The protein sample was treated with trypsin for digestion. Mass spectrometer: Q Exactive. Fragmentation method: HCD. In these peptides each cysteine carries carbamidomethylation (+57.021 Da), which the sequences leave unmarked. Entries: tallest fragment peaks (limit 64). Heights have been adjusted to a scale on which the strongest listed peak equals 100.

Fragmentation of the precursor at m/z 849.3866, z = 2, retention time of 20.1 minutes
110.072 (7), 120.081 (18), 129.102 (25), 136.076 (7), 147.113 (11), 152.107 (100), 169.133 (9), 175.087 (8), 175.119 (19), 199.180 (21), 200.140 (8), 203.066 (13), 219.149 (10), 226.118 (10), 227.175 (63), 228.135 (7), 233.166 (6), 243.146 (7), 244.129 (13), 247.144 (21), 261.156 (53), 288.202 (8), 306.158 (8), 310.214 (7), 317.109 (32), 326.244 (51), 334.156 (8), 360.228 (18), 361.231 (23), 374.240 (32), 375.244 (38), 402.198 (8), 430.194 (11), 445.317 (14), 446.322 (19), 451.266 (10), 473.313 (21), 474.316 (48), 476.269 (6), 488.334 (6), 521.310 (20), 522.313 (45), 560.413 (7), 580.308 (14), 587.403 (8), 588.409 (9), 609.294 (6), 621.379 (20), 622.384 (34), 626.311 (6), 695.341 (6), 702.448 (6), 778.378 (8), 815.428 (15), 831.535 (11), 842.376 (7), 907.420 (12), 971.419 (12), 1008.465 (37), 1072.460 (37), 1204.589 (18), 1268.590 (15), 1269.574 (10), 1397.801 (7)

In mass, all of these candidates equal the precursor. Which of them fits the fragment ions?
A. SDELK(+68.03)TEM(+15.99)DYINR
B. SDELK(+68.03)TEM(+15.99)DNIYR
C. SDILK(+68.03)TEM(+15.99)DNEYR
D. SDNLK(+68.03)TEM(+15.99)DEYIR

Option D.

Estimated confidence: high
Peak labels: {"y1": 175.119, "y2": 288.202, "y3": 451.266, "y4": 580.308, "y5": 695.341, "y6": 842.376, "y7": 971.419, "y8": 1072.460, "y9": 1268.590, "b2": 203.066, "b3": 317.109, "b4": 430.194, "b5": 626.311, "y6-64": 778.378, "y7-64": 907.420, "y8-64": 1008.465, "y9-64": 1204.589, "b5-17": 609.294, "a4": 402.198, "Imm-Y": 136.076}